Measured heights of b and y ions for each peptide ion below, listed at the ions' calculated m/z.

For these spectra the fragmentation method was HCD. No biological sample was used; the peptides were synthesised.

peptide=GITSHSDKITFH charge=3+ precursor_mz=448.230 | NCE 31
156.077   800 <y1>; 171.113   180 <b2>; 259.142   10 <y4^2>; 272.160   30 <b3>; 303.145   150 <y2>;
323.190   20 <y5^2>; 404.193   160 <y3>; 424.219   30 <y7^2>; 470.248   20 <b9^2>; 492.749   490 <y8^2>;
496.251   20 <b5>; 517.277   90 <y4>; 536.265   260 <y9^2>; 586.788   1000 <y10^2>; 645.372   40 <y5>;
698.310   20 <b7>; 760.399   50 <y6>; 826.405   20 <b8>; 847.431   220 <y7>; 984.490   30 <y8>

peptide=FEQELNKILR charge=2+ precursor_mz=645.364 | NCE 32
175.119   280 <y1>; 277.118   420 <b2>; 288.203   210 <y2>; 401.287   190 <y3>; 405.177   210 <b3>;
507.309   280 <y8^2>; 529.382   210 <y4>; 534.219   110 <b4>; 571.830   410 <y9^2>; 643.425   520 <y5>;
756.509   670 <y6>; 885.552   810 <y7>; 1013.610   1000 <y8>

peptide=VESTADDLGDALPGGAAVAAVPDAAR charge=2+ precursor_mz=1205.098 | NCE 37
175.119   150 <y1>; 229.118   110 <b2>; 246.156   30 <y2>; 316.150   40 <b3>; 317.193   580 <y3>;
432.220   20 <y4>; 488.235   30 <b5>; 529.273   580 <y5>; 603.262   50 <b6>; 628.341   120 <y6>;
699.378   100 <y7>; 718.289   40 <b7>; 770.416   150 <y8>; 831.373   10 <b8>; 869.484   60 <y9>;
940.521   60 <y10>; 1003.421   10 <b10>; 1011.558   20 <y11>; 1068.580   40 <y12>; 1125.601   60 <y13>;
1222.654   1000 <y14>; 1335.738   100 <y15>; 1406.775   100 <y16>; 1521.802   30 <y17>; 1578.823   80 <y18>;
1691.907   20 <y19>

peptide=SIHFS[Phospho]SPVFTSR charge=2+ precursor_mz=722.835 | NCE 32
175.119   110 <y1>; 201.123   40 <b2>; 338.182   1000 <b3>; 363.199   110 <y3>; 485.251   210 <b4>;
510.267   200 <y4>; 609.336   40 <y5>; 622.777   690 <y10^2>; 679.319   40 <y11^2>; 706.388   870 <y6>;
793.420   40 <y7>; 960.419   240 <y8>; 1107.487   300 <y9>; 1244.546   50 <y10>

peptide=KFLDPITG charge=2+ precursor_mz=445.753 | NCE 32
177.087   1000 <y2>; 276.171   30 <b2>; 301.171   30 <b5^2>; 387.224   10 <y4>; 389.255   140 <b3>;
408.237   20 <b7^2>; 504.282   760 <b4>; 601.334   310 <b5>; 714.419   580 <b6>